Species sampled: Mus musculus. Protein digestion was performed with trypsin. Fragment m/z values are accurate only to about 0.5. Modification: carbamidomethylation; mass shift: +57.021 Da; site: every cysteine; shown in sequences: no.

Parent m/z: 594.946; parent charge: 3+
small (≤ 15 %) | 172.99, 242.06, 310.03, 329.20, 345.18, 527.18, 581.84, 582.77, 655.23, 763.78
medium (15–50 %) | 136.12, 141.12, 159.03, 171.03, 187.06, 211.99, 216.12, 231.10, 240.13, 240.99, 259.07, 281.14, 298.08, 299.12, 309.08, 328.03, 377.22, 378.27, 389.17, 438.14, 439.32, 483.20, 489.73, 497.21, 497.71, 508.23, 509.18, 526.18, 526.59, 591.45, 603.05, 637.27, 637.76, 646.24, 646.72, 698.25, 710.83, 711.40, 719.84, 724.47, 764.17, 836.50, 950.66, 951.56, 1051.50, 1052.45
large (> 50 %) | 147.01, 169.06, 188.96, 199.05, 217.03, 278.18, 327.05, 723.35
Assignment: EGASEEETNLSKMVMK [99%]
Modified residues: none
Elemental formula: C72H123N19O29S2
Calculated monoisotopic mass: 1781.8176 Da
Matched intensity: 35%
Backbone bonds with an ion: 10 of 15
Protein match: Carboxylesterase 1C (Ces1c, P23953)
Location: 470-485
Protein's organism: Mus musculus
Precursor neutral mass: 1781.816 Da
Residues the ladder does not order: E1-G2, A3-S4, T8-N9, S11-K12
Peak labels:
m/z 147.01: y1
m/z 159.03: a2
m/z 169.06: b2-18
m/z 187.06: b2
m/z 240.13: b3-18
m/z 278.18: y2
m/z 345.18: b4
m/z 377.22: y3
m/z 508.23: y4
m/z 526.59: y9(2+)
m/z 655.23: y11(2+)
m/z 719.84: y12(2+)
m/z 723.35: y6
m/z 724.47: y6 iso1
m/z 836.50: y7
m/z 1051.50: y9
m/z 1052.45: y9 iso1